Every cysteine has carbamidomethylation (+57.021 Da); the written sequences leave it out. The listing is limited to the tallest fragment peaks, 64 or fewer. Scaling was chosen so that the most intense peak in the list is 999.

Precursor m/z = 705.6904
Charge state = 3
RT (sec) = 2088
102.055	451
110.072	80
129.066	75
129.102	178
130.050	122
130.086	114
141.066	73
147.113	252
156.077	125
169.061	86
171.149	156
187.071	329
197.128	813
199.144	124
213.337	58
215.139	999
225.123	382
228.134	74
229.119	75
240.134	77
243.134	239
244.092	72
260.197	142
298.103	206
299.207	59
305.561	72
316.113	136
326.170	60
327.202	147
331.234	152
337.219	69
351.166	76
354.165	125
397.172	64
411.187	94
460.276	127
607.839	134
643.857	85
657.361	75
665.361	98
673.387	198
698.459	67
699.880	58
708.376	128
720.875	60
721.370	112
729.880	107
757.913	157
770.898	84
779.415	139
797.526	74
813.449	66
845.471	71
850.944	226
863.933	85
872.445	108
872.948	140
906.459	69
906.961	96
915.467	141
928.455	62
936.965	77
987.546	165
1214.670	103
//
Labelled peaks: {"147.113": "y1", "260.197": "y2", "331.234": "y3", "460.276": "y4", "673.387": "y6", "665.361": "y11^2", "729.880": "y12^2", "779.415": "y13^2", "872.445": "y15^2", "936.965": "y16^2", "243.134": "b2", "129.102": "y1-18", "130.086": "y1-17", "813.449": "y7-17", "720.875": "y12-18^2", "721.370": "y12-17^2", "770.898": "y13-17^2", "863.933": "y15-17^2", "225.123": "b2-18", "354.165": "b3-18", "411.187": "b4-18", "102.055": "a1", "215.139": "a2", "169.061": "internal EG-18", "187.071": "internal EG", "229.119": "internal EV", "244.092": "internal EN", "298.103": "internal EGE-18", "316.113": "internal EGE", "872.948": "y15^2 13C"}
Likeliest peptide: ELEGEVENEQKR[Deamidated]NVEAIK
Reliability: 60%
Other contenders: ELEGEVEN[Deamidated]EQKRNVEAIK - 25%
Protein match: Myosin-1 (Myh1, Q5SX40)
Organism: Mus musculus
Measured neutral mass: 2114.049 Da

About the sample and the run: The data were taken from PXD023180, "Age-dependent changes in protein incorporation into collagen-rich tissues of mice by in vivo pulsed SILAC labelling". Organism of origin: Mus musculus. The digestion used trypsin. Ions fragmented via HCD.